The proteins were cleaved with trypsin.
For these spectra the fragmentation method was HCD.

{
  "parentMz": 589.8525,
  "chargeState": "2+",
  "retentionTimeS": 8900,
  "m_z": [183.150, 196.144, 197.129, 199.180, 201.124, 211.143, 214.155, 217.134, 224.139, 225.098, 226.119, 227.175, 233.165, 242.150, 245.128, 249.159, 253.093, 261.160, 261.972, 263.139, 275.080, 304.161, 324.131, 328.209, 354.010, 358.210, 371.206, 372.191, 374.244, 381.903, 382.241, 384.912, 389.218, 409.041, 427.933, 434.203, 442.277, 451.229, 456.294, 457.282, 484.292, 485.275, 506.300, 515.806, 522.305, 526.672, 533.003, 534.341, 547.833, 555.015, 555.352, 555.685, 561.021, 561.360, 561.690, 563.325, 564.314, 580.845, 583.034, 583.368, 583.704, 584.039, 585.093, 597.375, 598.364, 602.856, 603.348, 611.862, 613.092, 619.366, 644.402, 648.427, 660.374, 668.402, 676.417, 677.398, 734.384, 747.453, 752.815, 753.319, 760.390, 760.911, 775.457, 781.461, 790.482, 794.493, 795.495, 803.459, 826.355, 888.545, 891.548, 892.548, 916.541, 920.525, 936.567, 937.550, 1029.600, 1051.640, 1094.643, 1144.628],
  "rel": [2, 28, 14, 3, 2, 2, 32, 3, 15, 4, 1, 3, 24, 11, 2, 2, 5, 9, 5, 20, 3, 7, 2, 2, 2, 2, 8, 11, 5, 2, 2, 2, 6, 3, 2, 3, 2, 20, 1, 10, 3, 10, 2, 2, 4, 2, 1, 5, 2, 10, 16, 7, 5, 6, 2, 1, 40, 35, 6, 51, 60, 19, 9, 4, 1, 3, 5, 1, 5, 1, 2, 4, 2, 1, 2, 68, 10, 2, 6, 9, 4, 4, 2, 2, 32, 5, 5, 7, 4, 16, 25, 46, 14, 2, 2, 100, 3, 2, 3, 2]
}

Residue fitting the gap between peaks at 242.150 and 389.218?
The gap amounts to 147.068; the matching residue is phenylalanine (F) at residue mass 147.068.

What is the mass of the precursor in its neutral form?
1177.690 Da, where the mass equals 2 times (m/z − 1.00728).

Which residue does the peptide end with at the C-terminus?
Arginine, symbol R.

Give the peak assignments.
199.180 = IL-28 internal; 214.155 = a2; 224.139 = b2-18; 227.175 = IL internal; 233.165 = IF-28 internal; 242.150 = b2; 261.160 = IF internal; 304.161 = y2; 371.206 = b3-18; 372.191 = b3-17; 374.244 = IFI internal; 389.218 = b3; 434.203 = y3-17; 451.229 = y3; 484.292 = b4-18; 485.275 = b4-17; 564.314 = y4; 580.845 = prec-18^2; 597.375 = b5-18; 598.364 = b5-17; 660.374 = y5-17; 677.398 = y5; 790.482 = y6; 920.525 = y7-17; 937.550 = y7

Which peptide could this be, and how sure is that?
QIFILLFQ[+0.9840]R
Confidence in the match: almost certain, 99%

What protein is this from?
Exportin-2 (CSE1L, P55060), residues 769 to 777.